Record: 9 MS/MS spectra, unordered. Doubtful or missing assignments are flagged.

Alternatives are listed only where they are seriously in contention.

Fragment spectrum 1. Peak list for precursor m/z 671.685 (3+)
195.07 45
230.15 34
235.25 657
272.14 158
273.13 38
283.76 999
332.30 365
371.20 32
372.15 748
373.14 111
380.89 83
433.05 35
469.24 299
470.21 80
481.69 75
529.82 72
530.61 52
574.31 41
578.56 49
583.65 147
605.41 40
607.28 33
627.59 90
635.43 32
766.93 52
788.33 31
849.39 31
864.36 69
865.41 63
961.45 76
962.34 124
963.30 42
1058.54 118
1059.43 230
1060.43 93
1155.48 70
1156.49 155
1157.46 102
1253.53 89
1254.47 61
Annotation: [(272.14, "y2 +PR"), (962.34, "y8"), (1059.43, "y9 +P"), (1156.49, "y10 +P"), (1253.53, "y11 +P"), (627.59, "y11++"), (372.15, "b2 +[TMT6plex]-AA"), (469.24, "b3 +P"), (235.25, "b3++"), (283.76, "b4++ +P"), (332.30, "b5++ +P"), (380.89, "b6++ +P"), (864.36, "y8-H3PO4"), (961.45, "y9-H3PO4"), (1058.54, "y10-H3PO4"), (529.82, "y10-H3PO4++"), (1155.48, "y11-H3PO4"), (635.43, "a5"), (373.14, "b2 isotope"), (470.21, "b3 isotope"), (963.30, "y8 isotope"), (1060.43, "y9 isotope"), (1157.46, "y10 isotope"), (1254.47, "y11 isotope")]
Putative peptide: [TMT6plex]-AAPPPPPPPPPLESS[Phospho]PR
ID confidence: fairly high
Also possible: [TMT6plex]-AAPPPPPPPPPLES[Phospho]SPR, very low
The peaks do not settle the modification site.
Intensity explained: 86% | Backbone bonds with an ion: 9 of 16 | Neutral mass: 2012.033 Da

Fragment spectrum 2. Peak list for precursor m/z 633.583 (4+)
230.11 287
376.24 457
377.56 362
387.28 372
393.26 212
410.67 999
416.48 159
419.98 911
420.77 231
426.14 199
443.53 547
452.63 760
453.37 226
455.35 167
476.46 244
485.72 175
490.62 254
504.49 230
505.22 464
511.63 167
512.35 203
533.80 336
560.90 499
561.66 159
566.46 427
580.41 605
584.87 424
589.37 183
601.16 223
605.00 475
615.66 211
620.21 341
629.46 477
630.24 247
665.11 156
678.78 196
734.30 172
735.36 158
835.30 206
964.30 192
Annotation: [(376.24, "y1 +K[TMT6plex]"), (505.22, "y2 +E"), (620.21, "y3 +D"), (734.30, "y4 +N"), (835.30, "y5 +T"), (964.30, "y6 +E"), (476.46, "y10+++"), (452.63, "b7+++"), (485.72, "b8+++ +V"), (566.46, "b10+++ +LE"), (504.49, "b5-H3PO4++"), (560.90, "b6-H3PO4++"), (533.80, "b10-H3PO4+++"), (678.78, "b8-H3PO4++ or b7++")]
Putative peptide: [TMT6plex]-K[TMT6plex]AS[Phospho]LS[Phospho]LHVLETNDEK[TMT6plex]
ID confidence: high
Intensity explained: 35% | Backbone bonds with an ion: 9 of 14 | Neutral mass: 2530.303 Da

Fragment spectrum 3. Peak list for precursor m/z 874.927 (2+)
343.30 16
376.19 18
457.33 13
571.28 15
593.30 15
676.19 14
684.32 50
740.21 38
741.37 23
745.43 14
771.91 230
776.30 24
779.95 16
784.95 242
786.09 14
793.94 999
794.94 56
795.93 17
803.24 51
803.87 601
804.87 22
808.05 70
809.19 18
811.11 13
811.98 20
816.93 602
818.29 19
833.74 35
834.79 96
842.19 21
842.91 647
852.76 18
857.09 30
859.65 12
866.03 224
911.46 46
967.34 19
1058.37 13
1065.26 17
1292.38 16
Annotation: -
Putative peptide: unknown
Neutral mass: 1747.839 Da

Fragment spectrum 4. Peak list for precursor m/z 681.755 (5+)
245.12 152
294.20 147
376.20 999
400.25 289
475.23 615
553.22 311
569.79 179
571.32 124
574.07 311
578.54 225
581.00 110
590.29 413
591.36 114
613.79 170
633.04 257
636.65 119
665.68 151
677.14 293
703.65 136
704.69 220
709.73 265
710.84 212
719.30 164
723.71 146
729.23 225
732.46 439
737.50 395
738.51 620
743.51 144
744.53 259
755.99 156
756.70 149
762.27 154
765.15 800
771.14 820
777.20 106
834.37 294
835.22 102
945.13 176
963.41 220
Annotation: [(376.20, "y1 +K[TMT6plex]"), (475.23, "y2 +V"), (590.29, "y3 +D"), (719.30, "y4 +E"), (834.37, "y5 +D"), (963.41, "y6 +E"), (294.20, "b1++ +[TMT6plex]-K[TMT6plex]"), (400.25, "b3++ +PD"), (743.51, "b14+++"), (777.20, "b15+++ +T"), (755.99, "b8-H3PO4++"), (591.36, "y3 isotope"), (835.22, "y5 isotope")]
Putative peptide: [TMT6plex]-K[TMT6plex]PDGVK[TMT6plex]ES[Phospho]TESSNTTIEDEDVK[TMT6plex]
ID confidence: very low
Also possible: [TMT6plex]-K[TMT6plex]PDGVK[TMT6plex]ESTES[Phospho]SNTTIEDEDVK[TMT6plex], very low; [TMT6plex]-K[TMT6plex]PDGVK[TMT6plex]ESTESS[Phospho]NTTIEDEDVK[TMT6plex], very low; [TMT6plex]-K[TMT6plex]PDGVK[TMT6plex]ESTESSNT[Phospho]TIEDEDVK[TMT6plex], very low
The peaks do not settle the modification site.
Neutral mass: 3403.739 Da

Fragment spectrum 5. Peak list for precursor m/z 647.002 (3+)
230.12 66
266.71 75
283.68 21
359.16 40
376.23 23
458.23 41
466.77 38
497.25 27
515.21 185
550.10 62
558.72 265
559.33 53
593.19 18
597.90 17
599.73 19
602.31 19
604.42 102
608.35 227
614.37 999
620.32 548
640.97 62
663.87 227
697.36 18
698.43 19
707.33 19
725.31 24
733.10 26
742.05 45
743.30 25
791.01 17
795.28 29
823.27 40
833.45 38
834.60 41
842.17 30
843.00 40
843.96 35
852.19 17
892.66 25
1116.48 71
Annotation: [(376.23, "y1 +K[TMT6plex]"), (266.71, "y2++ +R"), (466.77, "y6++"), (1116.48, "y8 +PS"), (558.72, "y8++"), (663.87, "y10++ +PI"), (823.27, "b5"), (742.05, "y12-H3PO4++"), (725.31, "b5-H3PO4"), (795.28, "a5"), (515.21, "b3-H3PO4 or y2-NH3"), (614.37, "p-H3PO4+++")]
Putative peptide: [TMT6plex]-ESS[Phospho]PIPSPTSDRK[TMT6plex]
ID confidence: fairly high
Also possible: [TMT6plex]-ES[Phospho]SPIPSPTSDRK[TMT6plex], very low
The peaks do not settle the modification site.
Intensity explained: 55% | Backbone bonds with an ion: 5 of 12 | Neutral mass: 1937.984 Da

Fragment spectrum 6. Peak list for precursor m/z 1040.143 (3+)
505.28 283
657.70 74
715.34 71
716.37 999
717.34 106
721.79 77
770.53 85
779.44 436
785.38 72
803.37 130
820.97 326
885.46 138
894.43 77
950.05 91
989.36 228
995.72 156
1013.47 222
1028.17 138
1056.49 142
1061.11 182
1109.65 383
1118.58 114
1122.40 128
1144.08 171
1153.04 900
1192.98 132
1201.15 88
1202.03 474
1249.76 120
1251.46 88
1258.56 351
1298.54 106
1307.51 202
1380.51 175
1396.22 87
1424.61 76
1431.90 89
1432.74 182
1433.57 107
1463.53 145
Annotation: [(505.28, "y2 +EK[TMT6plex]"), (1122.40, "y7"), (1251.46, "y8 +E"), (1380.51, "y9 +E"), (1202.03, "y16++"), (716.37, "b5"), (803.37, "b6 +S"), (657.70, "b9++ +PGK[TMT6plex]"), (721.79, "b10++ +Q"), (779.44, "b11++ +D"), (1056.49, "b15++"), (989.36, "y6-H2O"), (1463.53, "y10-H3PO4"), (1061.11, "y14-H3PO4++"), (1153.04, "y16-H3PO4++"), (1192.98, "y16-H2O++"), (785.38, "b6-H2O"), (1424.61, "b10-H2O"), (770.53, "b11-H2O++"), (820.97, "b12-H3PO4++"), (885.46, "b13-H3PO4++"), (950.05, "b14-H3PO4++"), (1201.15, "b18-H3PO4++"), (1258.56, "b19-H3PO4++"), (1298.54, "b19-H2O++"), (1109.65, "y15-H3PO4++ or y14++"), (717.34, "b5 isotope")]
Putative peptide: [TMT6plex]-NGSLDSPGK[TMT6plex]QDT[Phospho]EEDEEEDEK[TMT6plex]
ID confidence: fairly high
Also possible: [TMT6plex]-NGSLDS[Phospho]PGK[TMT6plex]QDTEEDEEEDEK[TMT6plex], very low
The peaks do not settle the modification site.
Intensity explained: 79% | Backbone bonds with an ion: 10 of 20 | Neutral mass: 3117.407 Da

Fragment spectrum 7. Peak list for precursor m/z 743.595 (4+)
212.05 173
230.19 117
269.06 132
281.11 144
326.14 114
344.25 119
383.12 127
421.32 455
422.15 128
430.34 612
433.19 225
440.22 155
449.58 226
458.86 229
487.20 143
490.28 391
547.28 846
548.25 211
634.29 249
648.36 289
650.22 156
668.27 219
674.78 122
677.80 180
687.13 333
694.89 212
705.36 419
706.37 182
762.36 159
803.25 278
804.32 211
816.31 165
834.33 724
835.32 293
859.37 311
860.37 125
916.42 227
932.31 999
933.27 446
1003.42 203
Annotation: -
Putative peptide: no reliable match
Neutral mass: 2970.351 Da

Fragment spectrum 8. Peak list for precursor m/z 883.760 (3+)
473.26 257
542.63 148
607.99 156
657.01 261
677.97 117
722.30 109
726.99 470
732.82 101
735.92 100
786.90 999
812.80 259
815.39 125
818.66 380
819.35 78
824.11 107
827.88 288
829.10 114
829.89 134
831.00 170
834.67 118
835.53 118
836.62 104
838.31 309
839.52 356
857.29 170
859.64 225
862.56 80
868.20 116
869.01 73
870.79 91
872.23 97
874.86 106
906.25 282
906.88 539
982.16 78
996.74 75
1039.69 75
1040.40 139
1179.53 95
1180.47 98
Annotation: -
Putative peptide: no reliable match
Neutral mass: 2648.258 Da

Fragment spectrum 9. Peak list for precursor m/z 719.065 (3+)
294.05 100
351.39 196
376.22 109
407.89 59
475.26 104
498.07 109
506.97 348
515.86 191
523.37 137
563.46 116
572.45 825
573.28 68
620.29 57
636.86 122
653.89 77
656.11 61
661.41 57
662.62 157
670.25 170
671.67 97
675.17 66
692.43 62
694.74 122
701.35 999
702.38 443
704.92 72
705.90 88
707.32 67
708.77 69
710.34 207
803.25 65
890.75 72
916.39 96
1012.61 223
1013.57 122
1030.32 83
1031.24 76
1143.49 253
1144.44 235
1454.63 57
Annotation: [(376.22, "y1 +K[TMT6plex]"), (475.26, "y2 +V"), (701.35, "y4 +PE"), (351.39, "y4++"), (407.89, "y5++ +L"), (1012.61, "y7 +PT"), (506.97, "y7++"), (563.46, "y8++ +L"), (620.29, "y9++ +N"), (498.07, "b2 +[TMT6plex]-TS[Phospho]"), (803.25, "b5 +SFA"), (916.39, "b6 +L"), (1030.32, "b7 +N"), (515.86, "b7++"), (1143.49, "b8 +L"), (572.45, "b8++"), (671.67, "b10++ +PT"), (1454.63, "b11 +L"), (523.37, "b8-H3PO4++"), (702.38, "y4 isotope"), (1013.57, "y7 isotope")]
Putative peptide: [TMT6plex]-TS[Phospho]SFALNLPTLPEVK[TMT6plex]
ID confidence: low
Also possible: [TMT6plex]-TSS[Phospho]FALNLPTLPEVK[TMT6plex], low; [TMT6plex]-T[Phospho]SSFALNLPTLPEVK[TMT6plex], very low
The peaks do not settle the modification site.
Neutral mass: 2154.173 Da

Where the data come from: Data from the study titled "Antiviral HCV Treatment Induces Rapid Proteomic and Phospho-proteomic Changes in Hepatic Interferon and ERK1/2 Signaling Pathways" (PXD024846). The sample was obtained from Homo sapiens. MS/MS acquired on Orbitrap Fusion. Fragment m/z values are accurate only to about 0.5.